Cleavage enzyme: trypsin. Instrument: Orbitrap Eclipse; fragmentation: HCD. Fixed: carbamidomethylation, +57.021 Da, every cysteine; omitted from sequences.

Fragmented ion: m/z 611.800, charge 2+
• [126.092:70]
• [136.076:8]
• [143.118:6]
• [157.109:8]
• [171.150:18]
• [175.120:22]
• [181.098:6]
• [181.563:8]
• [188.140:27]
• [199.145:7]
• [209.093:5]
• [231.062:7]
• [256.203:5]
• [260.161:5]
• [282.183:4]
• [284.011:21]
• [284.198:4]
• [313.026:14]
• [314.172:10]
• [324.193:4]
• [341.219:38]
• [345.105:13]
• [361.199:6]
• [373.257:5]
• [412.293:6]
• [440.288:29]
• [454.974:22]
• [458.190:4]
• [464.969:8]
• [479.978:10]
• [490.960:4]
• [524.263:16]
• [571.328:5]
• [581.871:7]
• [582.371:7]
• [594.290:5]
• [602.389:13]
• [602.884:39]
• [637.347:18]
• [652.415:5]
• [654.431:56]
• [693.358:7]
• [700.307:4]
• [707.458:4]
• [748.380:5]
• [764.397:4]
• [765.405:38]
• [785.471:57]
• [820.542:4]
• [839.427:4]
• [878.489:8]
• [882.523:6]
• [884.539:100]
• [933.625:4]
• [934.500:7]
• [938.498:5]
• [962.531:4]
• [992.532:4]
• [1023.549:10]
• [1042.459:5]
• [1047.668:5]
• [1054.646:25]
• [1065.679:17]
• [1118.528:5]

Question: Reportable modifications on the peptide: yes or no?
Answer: The answer is no.

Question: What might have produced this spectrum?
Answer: DDNIQIYWR (firm)

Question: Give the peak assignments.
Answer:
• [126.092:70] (none)
• [136.076:8] (imm. Y)
• [143.118:6] (none)
• [157.109:8] (y1-H2O)
• [171.150:18] (none)
• [175.120:22] (y1)
• [181.098:6] (none)
• [181.563:8] (none)
• [188.140:27] (none)
• [199.145:7] (none)
• [209.093:5] (none)
• [231.062:7] (b2)
• [256.203:5] (none)
• [260.161:5] (none)
• [282.183:4] (none)
• [284.011:21] (none)
• [284.198:4] (none)
• [313.026:14] (none)
• [314.172:10] (none)
• [324.193:4] (none)
• [341.219:38] (none)
• [345.105:13] (b3)
• [361.199:6] (y2)
• [373.257:5] (none)
• [412.293:6] (none)
• [440.288:29] (none)
• [454.974:22] (none)
• [458.190:4] (b4)
• [464.969:8] (none)
• [479.978:10] (none)
• [490.960:4] (none)
• [524.263:16] (y3)
• [571.328:5] (none)
• [581.871:7] (none)
• [582.371:7] (none)
• [594.290:5] (none)
• [602.389:13] (none)
• [602.884:39] (none)
• [637.347:18] (y4)
• [652.415:5] (none)
• [654.431:56] (none)
• [693.358:7] (none)
• [700.307:4] (none)
• [707.458:4] (none)
• [748.380:5] (y5-NH3)
• [764.397:4] (none)
• [765.405:38] (y5)
• [785.471:57] (none)
• [820.542:4] (none)
• [839.427:4] (none)
• [878.489:8] (y6)
• [882.523:6] (none)
• [884.539:100] (none)
• [933.625:4] (none)
• [934.500:7] (none)
• [938.498:5] (none)
• [962.531:4] (none)
• [992.532:4] (y7)
• [1023.549:10] (none)
• [1042.459:5] (none)
• [1047.668:5] (none)
• [1054.646:25] (none)
• [1065.679:17] (none)
• [1118.528:5] (none)

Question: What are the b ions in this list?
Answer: b2, b3 and b4.

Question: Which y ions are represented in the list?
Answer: y1, y2, y3, y4, y5, y6 and y7.